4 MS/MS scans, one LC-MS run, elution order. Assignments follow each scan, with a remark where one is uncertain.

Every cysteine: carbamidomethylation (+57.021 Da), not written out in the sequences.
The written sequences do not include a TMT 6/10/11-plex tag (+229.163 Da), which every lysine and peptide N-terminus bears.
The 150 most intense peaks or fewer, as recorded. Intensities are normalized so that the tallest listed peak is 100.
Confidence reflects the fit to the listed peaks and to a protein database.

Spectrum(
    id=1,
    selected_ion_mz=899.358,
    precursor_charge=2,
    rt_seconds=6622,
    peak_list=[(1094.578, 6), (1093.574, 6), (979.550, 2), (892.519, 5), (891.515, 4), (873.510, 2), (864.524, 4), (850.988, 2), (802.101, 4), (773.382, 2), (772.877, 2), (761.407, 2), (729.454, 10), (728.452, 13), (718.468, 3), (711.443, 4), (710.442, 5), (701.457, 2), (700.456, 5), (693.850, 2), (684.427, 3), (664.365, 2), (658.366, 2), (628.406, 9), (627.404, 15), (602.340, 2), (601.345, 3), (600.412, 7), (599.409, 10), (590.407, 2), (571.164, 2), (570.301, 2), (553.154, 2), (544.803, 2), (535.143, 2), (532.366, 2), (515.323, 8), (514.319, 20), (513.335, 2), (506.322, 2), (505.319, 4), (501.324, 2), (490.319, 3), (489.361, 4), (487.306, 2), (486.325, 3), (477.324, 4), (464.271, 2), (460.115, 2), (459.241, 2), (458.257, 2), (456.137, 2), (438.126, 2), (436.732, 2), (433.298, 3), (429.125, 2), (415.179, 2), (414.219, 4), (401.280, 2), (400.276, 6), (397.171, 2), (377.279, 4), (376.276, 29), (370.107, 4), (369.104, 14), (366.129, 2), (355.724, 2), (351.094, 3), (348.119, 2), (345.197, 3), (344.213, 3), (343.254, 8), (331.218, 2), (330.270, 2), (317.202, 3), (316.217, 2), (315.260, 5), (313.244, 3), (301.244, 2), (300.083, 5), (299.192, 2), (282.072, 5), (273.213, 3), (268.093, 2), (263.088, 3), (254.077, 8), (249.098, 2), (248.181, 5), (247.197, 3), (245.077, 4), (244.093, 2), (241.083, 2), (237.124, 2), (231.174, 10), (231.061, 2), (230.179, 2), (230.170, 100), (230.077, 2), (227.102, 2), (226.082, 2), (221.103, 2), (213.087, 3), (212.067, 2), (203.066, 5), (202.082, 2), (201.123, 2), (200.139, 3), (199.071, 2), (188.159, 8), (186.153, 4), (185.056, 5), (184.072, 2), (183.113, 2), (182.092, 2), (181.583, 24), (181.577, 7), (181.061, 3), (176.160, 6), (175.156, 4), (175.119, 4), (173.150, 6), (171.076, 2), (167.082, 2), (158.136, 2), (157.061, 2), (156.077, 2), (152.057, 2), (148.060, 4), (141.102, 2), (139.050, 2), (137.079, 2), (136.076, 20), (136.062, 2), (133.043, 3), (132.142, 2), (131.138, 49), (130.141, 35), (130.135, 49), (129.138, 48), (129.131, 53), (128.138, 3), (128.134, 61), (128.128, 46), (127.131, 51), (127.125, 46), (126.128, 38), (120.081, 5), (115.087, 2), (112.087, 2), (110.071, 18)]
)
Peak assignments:
126.128  tag reporter
127.125  tag reporter
127.131  tag reporter
128.128  tag reporter
128.134  tag reporter
128.138  tag reporter
129.131  tag reporter
129.138  tag reporter
130.135  tag reporter
130.141  tag reporter
131.138  tag reporter
132.142  tag reporter M+1
133.043  imm(C(cam))
136.076  imm(Y)
137.079  imm(Y) M+1
148.060  y1
230.170  intact tag
231.174  intact tag M+1
245.077  y2-18
263.088  y2
315.260  a1
343.254  b1
348.119  int(YSD-18)
366.129  int(YSD)
400.276  b2
401.280  b2 M+1
486.325  a3
514.319  b3
515.323  b3 M+1
599.409  a4
600.412  a4 M+1
627.404  b4
628.406  b4 M+1
700.456  a5
701.457  a5 M+1
710.442  b5-18
711.443  b5-18 M+1
728.452  b5
729.454  b5 M+1
873.510  b6-18
891.515  b6
1093.574  b8
1094.578  b8 M+1
Peptide call: LGNLTYSDCS[+79.9663]DDE (0.95)
Monoisotopic mass: 1796.7015 Da | Intensity explained: 68% | Backbone bonds with an ion: 9 of 12

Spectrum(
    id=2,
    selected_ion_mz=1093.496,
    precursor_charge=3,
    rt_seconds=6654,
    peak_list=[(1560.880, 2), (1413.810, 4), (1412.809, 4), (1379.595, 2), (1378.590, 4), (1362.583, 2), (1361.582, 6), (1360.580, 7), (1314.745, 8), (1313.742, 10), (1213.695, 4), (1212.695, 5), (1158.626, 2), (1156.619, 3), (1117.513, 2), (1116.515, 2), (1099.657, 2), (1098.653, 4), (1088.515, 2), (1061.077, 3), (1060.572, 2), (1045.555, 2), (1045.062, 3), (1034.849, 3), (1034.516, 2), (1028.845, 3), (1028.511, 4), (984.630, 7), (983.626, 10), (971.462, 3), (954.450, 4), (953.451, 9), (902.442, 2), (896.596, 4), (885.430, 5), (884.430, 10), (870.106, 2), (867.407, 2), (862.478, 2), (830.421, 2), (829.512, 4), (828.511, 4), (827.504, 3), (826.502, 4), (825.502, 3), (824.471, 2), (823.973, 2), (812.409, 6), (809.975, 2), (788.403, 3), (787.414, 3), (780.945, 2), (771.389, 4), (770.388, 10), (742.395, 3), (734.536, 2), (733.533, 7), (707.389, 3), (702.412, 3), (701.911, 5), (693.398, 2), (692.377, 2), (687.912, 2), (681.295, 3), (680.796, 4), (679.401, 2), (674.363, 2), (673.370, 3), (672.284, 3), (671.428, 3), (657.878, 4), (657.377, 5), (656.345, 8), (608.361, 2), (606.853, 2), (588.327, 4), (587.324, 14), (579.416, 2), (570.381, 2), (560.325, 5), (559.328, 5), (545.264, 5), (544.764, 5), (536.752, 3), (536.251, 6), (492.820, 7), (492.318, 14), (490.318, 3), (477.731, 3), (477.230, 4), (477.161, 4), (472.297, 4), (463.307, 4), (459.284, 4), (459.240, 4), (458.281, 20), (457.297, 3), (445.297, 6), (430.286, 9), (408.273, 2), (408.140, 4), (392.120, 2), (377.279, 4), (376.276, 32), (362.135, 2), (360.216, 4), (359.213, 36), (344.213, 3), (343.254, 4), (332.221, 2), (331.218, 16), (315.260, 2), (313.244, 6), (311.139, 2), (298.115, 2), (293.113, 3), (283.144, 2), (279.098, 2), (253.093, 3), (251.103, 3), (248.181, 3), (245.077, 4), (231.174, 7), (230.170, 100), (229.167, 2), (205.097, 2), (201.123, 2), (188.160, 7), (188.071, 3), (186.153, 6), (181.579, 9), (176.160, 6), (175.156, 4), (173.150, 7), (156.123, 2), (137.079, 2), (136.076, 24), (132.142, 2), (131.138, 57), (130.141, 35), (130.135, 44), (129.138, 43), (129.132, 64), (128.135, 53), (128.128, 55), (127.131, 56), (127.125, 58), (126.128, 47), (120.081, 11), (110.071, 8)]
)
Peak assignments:
120.081  imm(F)
126.128  tag reporter
127.125  tag reporter
127.131  tag reporter
128.128  tag reporter
128.135  tag reporter
129.132  tag reporter
129.138  tag reporter
130.135  tag reporter
130.141  tag reporter
131.138  tag reporter
132.142  tag reporter M+1
136.076  imm(Y)
137.079  imm(Y) M+1
201.123  int(VT)
230.170  intact tag
231.174  intact tag M+1
245.077  int(ED)
251.103  int(SY)
293.113  int(YE)
331.218  a1
332.221  a1 M+1
359.213  b1
360.216  b1 M+1
376.276  y1
377.279  y1 M+1
408.140  int(YED)
430.286  a2
458.281  b2
459.284  b2 M+1
492.318  y4^2
492.820  y4^2 M+1
559.328  a3
587.324  b3
588.327  b3 M+1
606.853  y6^2
608.361  int(SYK)
656.345  b4-18
657.377  y7^2
657.878  y7^2 M+1
733.533  y2
734.536  y2 M+1
770.388  b5-18
771.389  b5-18 M+1
788.403  b5
884.430  b6-18
885.430  b6-18 M+1
896.596  y3
902.442  b6
971.462  b7-98
983.626  y4
984.630  y4 M+1
1098.653  y5
1099.657  y5 M+1
1212.695  y6
1213.695  y6 M+1
1313.742  y7
1314.745  y7 M+1
1378.590  b10-98
1379.595  b10-98 M+1
1412.809  y8
1413.810  y8 M+1
Peptide call: EVESNNS[+79.9663]YEDY[+79.9663]FVTNDSYKK (0.80); EVESNNS[+79.9663]Y[+79.9663]EDYFVTNDSYKK (0.15); EVESNNSY[+79.9663]EDY[+79.9663]FVTNDSYKK (0.05)
The doubt is over which residue is modified.

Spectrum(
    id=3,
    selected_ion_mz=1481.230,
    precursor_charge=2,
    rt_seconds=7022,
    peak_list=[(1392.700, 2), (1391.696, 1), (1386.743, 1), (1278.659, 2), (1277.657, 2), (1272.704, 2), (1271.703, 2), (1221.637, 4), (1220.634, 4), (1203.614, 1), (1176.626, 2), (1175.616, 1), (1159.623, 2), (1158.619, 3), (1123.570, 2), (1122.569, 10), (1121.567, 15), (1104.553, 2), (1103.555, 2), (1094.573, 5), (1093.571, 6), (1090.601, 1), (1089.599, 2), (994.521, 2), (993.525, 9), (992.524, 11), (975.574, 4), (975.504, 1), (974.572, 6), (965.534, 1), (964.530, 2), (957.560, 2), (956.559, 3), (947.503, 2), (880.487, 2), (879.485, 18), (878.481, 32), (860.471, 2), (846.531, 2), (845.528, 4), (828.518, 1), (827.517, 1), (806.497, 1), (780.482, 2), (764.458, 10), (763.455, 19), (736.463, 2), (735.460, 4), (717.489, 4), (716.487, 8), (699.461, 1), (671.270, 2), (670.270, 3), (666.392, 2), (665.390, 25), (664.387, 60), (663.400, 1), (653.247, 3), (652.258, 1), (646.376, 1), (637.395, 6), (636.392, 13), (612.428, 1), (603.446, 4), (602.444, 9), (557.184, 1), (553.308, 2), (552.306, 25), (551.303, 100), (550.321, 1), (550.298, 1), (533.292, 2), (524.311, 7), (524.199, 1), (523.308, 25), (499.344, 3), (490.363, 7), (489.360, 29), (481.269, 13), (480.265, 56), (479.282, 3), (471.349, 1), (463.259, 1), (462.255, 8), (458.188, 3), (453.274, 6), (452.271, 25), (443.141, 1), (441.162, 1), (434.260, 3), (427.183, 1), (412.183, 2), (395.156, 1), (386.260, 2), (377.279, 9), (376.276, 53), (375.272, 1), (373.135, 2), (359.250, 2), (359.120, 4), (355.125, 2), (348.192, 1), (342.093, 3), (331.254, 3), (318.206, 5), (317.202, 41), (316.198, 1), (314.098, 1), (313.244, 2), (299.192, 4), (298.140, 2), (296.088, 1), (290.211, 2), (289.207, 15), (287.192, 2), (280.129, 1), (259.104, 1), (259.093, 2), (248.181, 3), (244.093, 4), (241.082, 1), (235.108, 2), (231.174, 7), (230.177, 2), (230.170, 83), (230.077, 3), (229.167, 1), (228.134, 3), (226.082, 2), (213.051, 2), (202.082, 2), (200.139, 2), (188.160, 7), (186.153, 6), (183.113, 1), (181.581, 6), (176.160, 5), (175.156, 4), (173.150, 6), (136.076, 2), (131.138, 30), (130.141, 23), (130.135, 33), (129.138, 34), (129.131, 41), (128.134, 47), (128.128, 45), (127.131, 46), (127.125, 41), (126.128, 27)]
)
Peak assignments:
126.128  tag reporter
127.125  tag reporter
127.131  tag reporter
128.128  tag reporter
128.134  tag reporter
129.131  tag reporter
129.138  tag reporter
130.135  tag reporter
130.141  tag reporter
131.138  tag reporter
136.076  imm(Y)
200.139  int(NI-28)
202.082  int(DN-28)
226.082  int(NE-18)
228.134  int(NI)
230.077  int(DN)
230.170  intact tag
231.174  intact tag M+1
235.108  int(YA)
241.082  int(EE-18)
244.093  int(NE)
259.093  int(EE)
289.207  a1
290.211  a1 M+1
317.202  b1
318.206  b1 M+1
348.192  int(YAL)
355.125  int(EEN-18)
359.120  int(DNE)
359.250  y1-17
373.135  int(EEN)
376.276  y1
377.279  y1 M+1
452.271  a2
453.274  a2 M+1
458.188  int(VDNE)
462.255  b2-18
463.259  b2-18 M+1
471.349  y2-18
480.265  b2
481.269  b2 M+1
489.360  y2
490.363  y2 M+1
523.308  a3
524.311  a3 M+1
533.292  b3-18
551.303  b3
552.306  b3 M+1
553.308  b3 M+2
602.444  y3
603.446  y3 M+1
636.392  a4
637.395  a4 M+1
646.376  b4-18
664.387  b4
665.390  b4 M+1
666.392  b4 M+2
699.461  y4-17
716.487  y4
717.489  y4 M+1
735.460  a5
736.463  a5 M+1
763.455  b5
764.458  b5 M+1
827.517  y5-18
828.518  y5-18 M+1
845.528  y5
846.531  y5 M+1
860.471  b6-18
878.481  b6
879.485  b6 M+1
880.487  b6 M+2
956.559  y6-18
957.560  y6-18 M+1
964.530  a7
965.534  a7 M+1
974.572  y6
975.504  b7-17
975.574  y6 M+1
992.524  b7
993.525  b7 M+1
994.521  b7 M+2
1089.599  y7
1090.601  y7 M+1
1093.571  a8
1094.573  a8 M+1
1103.555  b8-18
1121.567  b8
1122.569  b8 M+1
1123.570  b8 M+2
1158.619  y8-18
1159.623  y8-18 M+1
1176.626  y8
1203.614  b9-17
1220.634  b9
1221.637  b9 M+1
1271.703  y9-18
1272.704  y9-18 M+1
1277.657  b10
1278.659  b10 M+1
1386.743  y10-17
1391.696  b11
1392.700  b11 M+1
Peptide call: SYALVDNEVGNS[+79.9663]NISDEENIIK (0.70); SYALVDNEVGNSNIS[+79.9663]DEENIIK (0.25)
The doubt is over which residue is modified.

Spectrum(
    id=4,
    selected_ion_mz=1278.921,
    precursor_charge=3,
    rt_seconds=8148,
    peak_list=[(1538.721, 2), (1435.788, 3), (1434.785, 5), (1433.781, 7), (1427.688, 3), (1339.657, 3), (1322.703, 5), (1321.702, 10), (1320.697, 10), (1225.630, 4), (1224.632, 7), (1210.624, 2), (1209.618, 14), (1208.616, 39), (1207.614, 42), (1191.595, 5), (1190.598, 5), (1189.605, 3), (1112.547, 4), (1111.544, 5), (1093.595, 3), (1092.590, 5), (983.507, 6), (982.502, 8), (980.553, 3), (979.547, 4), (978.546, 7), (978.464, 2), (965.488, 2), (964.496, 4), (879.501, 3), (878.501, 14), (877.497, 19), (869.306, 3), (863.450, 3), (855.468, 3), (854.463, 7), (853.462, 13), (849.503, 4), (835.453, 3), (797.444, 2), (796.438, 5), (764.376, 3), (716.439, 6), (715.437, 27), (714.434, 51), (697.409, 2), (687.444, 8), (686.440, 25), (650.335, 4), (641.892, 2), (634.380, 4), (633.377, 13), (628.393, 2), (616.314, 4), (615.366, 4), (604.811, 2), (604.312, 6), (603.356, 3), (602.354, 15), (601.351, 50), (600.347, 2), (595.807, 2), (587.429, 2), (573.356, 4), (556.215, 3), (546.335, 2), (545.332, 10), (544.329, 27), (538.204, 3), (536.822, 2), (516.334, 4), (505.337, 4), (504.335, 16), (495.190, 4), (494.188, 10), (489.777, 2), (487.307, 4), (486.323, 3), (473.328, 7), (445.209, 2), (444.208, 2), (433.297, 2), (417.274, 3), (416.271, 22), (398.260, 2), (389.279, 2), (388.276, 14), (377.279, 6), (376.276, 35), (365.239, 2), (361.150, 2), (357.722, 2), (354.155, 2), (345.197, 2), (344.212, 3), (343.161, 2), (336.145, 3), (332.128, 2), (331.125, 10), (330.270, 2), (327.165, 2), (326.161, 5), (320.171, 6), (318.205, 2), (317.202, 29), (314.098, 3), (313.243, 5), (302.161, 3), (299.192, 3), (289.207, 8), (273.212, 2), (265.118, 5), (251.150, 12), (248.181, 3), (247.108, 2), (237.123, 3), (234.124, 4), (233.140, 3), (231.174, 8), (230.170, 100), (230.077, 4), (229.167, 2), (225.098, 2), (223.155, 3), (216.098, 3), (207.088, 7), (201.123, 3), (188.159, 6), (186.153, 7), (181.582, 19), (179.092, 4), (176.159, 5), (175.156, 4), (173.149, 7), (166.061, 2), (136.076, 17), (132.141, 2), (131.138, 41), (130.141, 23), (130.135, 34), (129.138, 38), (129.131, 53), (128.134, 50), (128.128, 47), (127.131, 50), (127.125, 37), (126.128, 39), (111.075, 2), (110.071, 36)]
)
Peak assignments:
110.071  imm(H)
111.075  imm(H) M+1
126.128  tag reporter
127.125  tag reporter
127.131  tag reporter
128.128  tag reporter
128.134  tag reporter
129.131  tag reporter
129.138  tag reporter
130.135  tag reporter
130.141  tag reporter
131.138  tag reporter
132.141  tag reporter M+1
136.076  imm(Y)
216.098  int(TN)
223.155  int(LH-28)
230.077  int(ND)
230.170  intact tag
231.174  intact tag M+1
237.123  int(YT-28)
247.108  int(YT-18)
251.150  int(LH)
265.118  int(YT)
289.207  a1
317.202  b1
318.205  b1 M+1
331.125  int(TND)
332.128  int(TND) M+1
343.161  int(NDI)
376.276  y1
377.279  y1 M+1
388.276  a2
389.279  a2 M+1
398.260  b2-18
416.271  b2
417.274  b2 M+1
444.208  int(TNDI)
486.323  y2-18
487.307  y2-17
494.188  int(YTND)
495.190  int(YTND) M+1
504.335  y2
505.337  y2 M+1
516.334  a3
544.329  b3
545.332  b3 M+1
546.335  b3 M+2
573.356  a4
601.351  b4
602.354  b4 M+1
603.356  b4 M+2
604.312  y8-17^2
604.811  y8-17^2 M+1
615.366  y3-18
633.377  y3
634.380  y3 M+1
686.440  a5
687.444  a5 M+1
697.409  b5-17
714.434  b5
715.437  b5 M+1
716.439  b5 M+2
796.438  y4
797.444  y4 M+1
835.453  y5-18
849.503  a6
853.462  y5
854.463  y5 M+1
855.468  y5 M+2
877.497  b6
878.501  b6 M+1
879.501  b6 M+2
964.496  y6-18
978.546  b7
979.547  b7 M+1
980.553  b7 M+2
982.502  y6
983.507  y6 M+1
1092.590  b8
1093.595  b8 M+1
1111.544  y7
1112.547  y7 M+1
1189.605  b9-18
1190.598  b9-17
1191.595  b9-17 M+1
1207.614  b9
1208.616  b9 M+1
1209.618  b9 M+2
1210.624  b9 M+3
1224.632  y8
1225.630  y8 M+1
1320.697  b10
1321.702  b10 M+1
1322.703  b10 M+2
1339.657  y9
1433.781  b11
1434.785  b11 M+1
1435.788  b11 M+2
Peptide call: SVQGIYTNDIILHS[+79.9663]FS[+79.9663]DESDLEEGYEQK (0.40); SVQGIYTNDIILHS[+79.9663]FSDES[+79.9663]DLEEGYEQK (0.30); SVQGIYTNDIILHSFS[+79.9663]DES[+79.9663]DLEEGYEQK (0.30)
The doubt is over which residue is modified.

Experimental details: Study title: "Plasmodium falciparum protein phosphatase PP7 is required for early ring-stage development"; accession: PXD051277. Origin (species): Plasmodium falciparum 3D7. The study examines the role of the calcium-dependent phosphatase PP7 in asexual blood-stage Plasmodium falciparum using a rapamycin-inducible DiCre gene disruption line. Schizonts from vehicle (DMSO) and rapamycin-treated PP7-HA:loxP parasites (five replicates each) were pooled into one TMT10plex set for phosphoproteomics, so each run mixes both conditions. Recorded for this sample: strain: 3D7 DiCre PP7-HA:loxP; material: schizonts (saponin-lysed parasite pellet); medium: RPMI 1640 with Albumax II in human erythrocytes; extract: SMOAC phosphopeptide enrichment, basic reversed-phase fractionation; tmt channels: vehicle (DMSO) vs rapamycin-induced PP7 disruption, 5 each; fraction: fraction 4. Proteins were cut into peptides with trypsin. The instrument was Orbitrap Eclipse, and the fragmentation method was HCD.